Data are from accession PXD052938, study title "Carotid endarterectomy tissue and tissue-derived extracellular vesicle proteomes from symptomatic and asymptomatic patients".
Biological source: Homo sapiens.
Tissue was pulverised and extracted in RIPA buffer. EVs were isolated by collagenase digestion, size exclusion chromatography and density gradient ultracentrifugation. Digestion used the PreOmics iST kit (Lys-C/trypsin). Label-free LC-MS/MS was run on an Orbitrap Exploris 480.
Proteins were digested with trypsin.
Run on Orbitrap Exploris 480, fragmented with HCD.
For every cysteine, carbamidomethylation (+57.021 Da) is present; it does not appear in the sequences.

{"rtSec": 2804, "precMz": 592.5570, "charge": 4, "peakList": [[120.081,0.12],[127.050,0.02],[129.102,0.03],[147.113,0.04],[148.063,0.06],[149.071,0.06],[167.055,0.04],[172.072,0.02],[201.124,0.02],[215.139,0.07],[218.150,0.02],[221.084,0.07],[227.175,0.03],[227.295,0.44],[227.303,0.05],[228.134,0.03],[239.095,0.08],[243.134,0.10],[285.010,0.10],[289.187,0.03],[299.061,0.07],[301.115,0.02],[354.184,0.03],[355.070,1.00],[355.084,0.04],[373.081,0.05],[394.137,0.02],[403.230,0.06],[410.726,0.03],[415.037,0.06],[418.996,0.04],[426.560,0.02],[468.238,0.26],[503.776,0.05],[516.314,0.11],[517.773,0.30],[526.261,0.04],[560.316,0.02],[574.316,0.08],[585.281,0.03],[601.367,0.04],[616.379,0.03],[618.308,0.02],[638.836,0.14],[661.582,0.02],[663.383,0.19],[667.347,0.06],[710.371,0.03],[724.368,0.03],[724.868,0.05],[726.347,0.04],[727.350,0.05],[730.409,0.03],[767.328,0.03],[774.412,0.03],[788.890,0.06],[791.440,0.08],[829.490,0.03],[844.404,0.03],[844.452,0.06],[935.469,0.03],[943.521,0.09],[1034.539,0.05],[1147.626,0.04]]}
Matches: {"RLGEHNIDVLEGNEQFINAAK": 0.99}
Modified residues: none | Molecular formula: C102H163N31O34 | Monoisotopic mass: 2366.1979 Da | Matched intensity: 38% | Bond coverage: 15 of 20 | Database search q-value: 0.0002 | Termini: one end was not made by the enzyme | Order taken from the database: R1-N6
Labelled peaks: immonium F = 120.081, y1-H2O = 129.102, y1 = 147.113, y2-NH3 = 201.124, y2 = 218.150, y3 = 289.187, EGN internal = 301.115, b6^2+ = 354.184, y4 = 403.230, b7^2+ = 410.726, b8^2+ = 468.238, y5 = 516.314, b9^2+ = 517.773, b14^3+ = 526.261, b10^2+ = 574.316, b11^2+ = 638.836, y6 = 663.383, b12^2+ = 667.347, b13^2+ = 724.368, y7-NH3 = 774.412, b14^2+ = 788.890, y7 = 791.440, b15-NH3^2+ = 844.404, b8 = 935.469, b9 = 1034.539, b10 = 1147.626